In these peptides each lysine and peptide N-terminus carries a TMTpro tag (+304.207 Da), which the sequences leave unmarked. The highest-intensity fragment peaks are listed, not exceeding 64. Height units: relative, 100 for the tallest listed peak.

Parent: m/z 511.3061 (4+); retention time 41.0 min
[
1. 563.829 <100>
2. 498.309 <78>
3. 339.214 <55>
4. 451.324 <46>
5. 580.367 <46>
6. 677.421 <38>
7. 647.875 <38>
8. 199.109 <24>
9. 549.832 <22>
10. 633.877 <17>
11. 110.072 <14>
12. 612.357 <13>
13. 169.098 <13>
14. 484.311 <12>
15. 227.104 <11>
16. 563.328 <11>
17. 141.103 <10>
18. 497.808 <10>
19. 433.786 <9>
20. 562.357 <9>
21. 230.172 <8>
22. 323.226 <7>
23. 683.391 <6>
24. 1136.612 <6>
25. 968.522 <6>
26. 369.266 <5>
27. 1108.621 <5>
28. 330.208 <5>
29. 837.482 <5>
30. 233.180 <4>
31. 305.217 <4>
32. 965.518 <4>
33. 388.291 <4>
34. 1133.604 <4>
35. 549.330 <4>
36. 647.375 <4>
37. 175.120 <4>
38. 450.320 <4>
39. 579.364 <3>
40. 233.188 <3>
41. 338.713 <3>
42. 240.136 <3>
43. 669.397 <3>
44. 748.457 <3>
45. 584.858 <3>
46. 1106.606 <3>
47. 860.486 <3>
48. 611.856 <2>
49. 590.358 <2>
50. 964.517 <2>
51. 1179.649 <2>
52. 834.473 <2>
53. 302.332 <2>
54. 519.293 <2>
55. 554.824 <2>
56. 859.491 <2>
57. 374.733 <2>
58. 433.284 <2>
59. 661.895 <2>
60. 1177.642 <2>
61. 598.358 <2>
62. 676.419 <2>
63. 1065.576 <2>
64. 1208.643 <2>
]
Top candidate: KEEMPAAPEK
Confidence: secure
Mods: only the fixed ones; Molecular formula: C72[13C]21H155N15[15N]6O26S; Precursor error: +12.4 ppm; Intensity explained: 72%; Bond coverage: 9 of 9; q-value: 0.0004; Protein match: Neurofilament heavy polypeptide (Nefh, P19246); Location: 1011-1020; Neutral mass: 2041.195 Da
Labelled peaks: 141.103 int PA-CO, 169.098 int PA, 199.109 int PE-CO, 227.104 int PE, 240.136 int PAA, 305.217 whole tag, 330.208 y3-H2O 2+, 339.214 y3 2+, 369.266 b1 2+, 374.733 y4 2+, 433.786 b2 2+, 451.324 y1, 498.309 b3 2+, 554.824 b4-H2O 2+, 562.357 y2-H2O, 563.829 b4 2+, 580.367 y2, 612.357 b5 2+, 647.875 b6 2+, 677.421 y3, 683.391 b7 2+, 748.457 y4

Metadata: The sample material stems from Mus musculus. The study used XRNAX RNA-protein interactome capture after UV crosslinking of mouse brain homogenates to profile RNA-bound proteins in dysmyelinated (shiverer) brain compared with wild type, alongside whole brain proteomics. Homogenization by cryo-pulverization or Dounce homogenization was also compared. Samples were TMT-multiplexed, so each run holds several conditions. Sample details: material: whole brain. Digest: trypsin. Fragmentation was carried out by HCD, with Q Exactive HF-X as the instrument.